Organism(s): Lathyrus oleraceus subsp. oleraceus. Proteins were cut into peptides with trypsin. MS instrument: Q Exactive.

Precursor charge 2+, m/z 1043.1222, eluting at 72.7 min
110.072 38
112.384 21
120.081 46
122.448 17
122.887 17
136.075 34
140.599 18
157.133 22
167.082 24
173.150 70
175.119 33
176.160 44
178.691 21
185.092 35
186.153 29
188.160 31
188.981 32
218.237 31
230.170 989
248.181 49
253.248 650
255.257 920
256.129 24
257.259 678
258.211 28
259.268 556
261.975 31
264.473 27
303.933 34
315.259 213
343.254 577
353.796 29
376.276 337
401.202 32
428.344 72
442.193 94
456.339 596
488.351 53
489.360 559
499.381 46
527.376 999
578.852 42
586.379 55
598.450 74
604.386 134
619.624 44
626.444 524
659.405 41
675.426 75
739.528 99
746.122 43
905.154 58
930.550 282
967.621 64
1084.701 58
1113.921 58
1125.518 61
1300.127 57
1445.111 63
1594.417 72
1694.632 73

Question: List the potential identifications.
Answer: {"(+229.16)-LLAVLGGNTSPSAADIK(+229.16)": "99%"}

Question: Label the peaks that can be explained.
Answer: {"SP-H2O internal": 167.082, "SP internal": 185.092, "whole tag": 230.170, "PSA internal": 256.129, "a1": 315.259, "b1": 343.254, "y1": 376.276, "a2": 428.344, "PSAAD internal": 442.193, "b2": 456.339, "y2": 489.360, "a3": 499.381, "b3": 527.376, "y3-H2O": 586.379, "a4": 598.450, "y3": 604.386, "b4": 626.444, "y4": 675.426, "b5": 739.528, "y7": 930.550, "b8": 967.621}

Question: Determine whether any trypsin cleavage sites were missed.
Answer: No missed sites.

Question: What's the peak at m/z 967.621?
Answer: Peak m/z 967.621 -> b8: the first 8 residues (LLAVLGGN), charge 1+.

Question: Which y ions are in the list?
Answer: y1, y2, y3, y4 and y7.